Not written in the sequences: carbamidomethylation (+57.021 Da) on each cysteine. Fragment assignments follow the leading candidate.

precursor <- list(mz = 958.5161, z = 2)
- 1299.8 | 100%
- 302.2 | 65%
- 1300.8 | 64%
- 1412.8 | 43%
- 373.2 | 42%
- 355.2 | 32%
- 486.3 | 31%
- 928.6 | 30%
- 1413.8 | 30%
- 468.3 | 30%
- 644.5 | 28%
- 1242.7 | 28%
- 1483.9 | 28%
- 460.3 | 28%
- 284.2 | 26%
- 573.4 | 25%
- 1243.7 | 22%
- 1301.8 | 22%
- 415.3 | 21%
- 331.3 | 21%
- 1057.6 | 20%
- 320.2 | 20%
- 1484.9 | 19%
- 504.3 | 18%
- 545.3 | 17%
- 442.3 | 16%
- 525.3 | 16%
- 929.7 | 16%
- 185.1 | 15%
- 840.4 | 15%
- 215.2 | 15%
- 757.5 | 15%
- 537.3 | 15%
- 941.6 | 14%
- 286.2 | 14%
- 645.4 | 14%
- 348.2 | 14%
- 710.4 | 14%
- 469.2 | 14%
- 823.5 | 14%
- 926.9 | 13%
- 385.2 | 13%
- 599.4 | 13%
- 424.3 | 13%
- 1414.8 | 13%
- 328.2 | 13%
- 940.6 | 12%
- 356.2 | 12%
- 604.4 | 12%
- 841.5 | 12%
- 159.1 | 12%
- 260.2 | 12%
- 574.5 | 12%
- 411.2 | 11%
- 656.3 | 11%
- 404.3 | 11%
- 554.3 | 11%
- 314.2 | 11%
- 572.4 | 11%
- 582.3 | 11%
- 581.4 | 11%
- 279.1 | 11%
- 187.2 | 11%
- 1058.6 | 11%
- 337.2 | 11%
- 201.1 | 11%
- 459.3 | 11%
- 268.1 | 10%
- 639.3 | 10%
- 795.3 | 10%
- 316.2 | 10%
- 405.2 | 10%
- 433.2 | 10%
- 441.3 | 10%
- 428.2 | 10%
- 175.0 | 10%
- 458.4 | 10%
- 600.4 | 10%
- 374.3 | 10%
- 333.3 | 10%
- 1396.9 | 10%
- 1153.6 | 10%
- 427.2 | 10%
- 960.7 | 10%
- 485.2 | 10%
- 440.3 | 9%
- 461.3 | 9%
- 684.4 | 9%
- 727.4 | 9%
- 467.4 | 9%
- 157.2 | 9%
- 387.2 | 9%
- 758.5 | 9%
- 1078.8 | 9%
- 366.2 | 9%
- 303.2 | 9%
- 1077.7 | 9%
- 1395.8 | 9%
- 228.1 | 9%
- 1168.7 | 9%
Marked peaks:
260.2: y2 +LK
331.3: y3 +A
460.3: y4 +E
573.4: y5 +L
644.5: y6 +A
757.5: y7 +L
928.6: y9 +GN
1057.6: y10 +E
1242.7: y12 +GQ
1299.8: y13 +G
1412.8: y14 +L
1483.9: y15 +A
320.2: b3 +MST
433.2: b4 +L
504.3: b5 +A
442.3: y4-H2O
1168.7: y11-NH3
1395.8: y14-NH3
201.1: b2-H2O
302.2: b3-H2O
415.3: b4-H2O
486.3: b5-H2O
599.4: b6-H2O
461.3: y4 13C
574.5: y5 13C
645.4: y6 13C
758.5: y7 13C
929.7: y9 13C
1058.6: y10 13C
1243.7: y12 13C
1300.8: y13 13C
1413.8: y14 13C
1484.9: y15 13C
Best match: MSTLALGGQEGNLALEALK (0.99)
Modified residues: none; Formula: C82H142N22O28S; Calculated mass: 1915.0085 Da; Mass error: +4.8 ppm; Protein match: Uncharacterized protein (Tb11.47.0024, Q387C7); Residues: 225-243; Organism: Trypanosoma brucei; Order not fixed by the main ion series: M1-T3, G8-Q9, G11-N12, L18-K19

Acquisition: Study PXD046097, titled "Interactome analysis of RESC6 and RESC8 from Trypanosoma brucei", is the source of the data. In terms of species, the sample is from Trypanosoma brucei. The peptides come from proteins digested with trypsin. The peptide ions were fragmented by HCD; the mass spectrometer was Orbitrap Fusion Lumos. Fragment tolerance: 0.5 m/z.